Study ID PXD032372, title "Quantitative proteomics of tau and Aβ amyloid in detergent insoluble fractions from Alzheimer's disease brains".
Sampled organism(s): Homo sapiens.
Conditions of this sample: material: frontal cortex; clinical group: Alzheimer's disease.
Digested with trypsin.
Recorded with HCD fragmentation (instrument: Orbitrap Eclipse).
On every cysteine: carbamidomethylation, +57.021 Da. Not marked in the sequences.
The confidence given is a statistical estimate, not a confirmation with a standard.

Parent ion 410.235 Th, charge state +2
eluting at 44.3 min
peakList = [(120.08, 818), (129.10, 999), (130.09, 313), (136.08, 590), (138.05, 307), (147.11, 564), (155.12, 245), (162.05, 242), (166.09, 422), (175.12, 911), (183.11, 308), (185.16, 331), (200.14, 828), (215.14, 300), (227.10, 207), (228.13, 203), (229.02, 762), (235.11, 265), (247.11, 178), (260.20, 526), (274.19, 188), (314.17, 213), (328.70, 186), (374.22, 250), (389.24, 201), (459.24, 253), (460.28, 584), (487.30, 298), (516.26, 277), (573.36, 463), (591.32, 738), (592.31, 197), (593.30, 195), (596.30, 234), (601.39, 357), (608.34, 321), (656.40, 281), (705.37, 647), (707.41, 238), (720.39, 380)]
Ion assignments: 129.10 y1-18; 130.09 y1-17; 147.11 y1; 183.11 b2-64; 247.11 b2; 260.20 y2; 389.24 y3; 460.28 y4; 573.36 y5; 720.39 y6
Peptide call: VM(+15.99)LAELK 99%
PTMs: oxidation on M2; Formula: C36H66N8O11S; Calculated monoisotopic mass: 818.4572 Da; Intensity explained: 29%; Bond coverage: 6 of 6; Protein match: Protein kinase C epsilon type (PRKCE, Q02156); Taxon: Homo sapiens; Neutral mass: 818.455 Da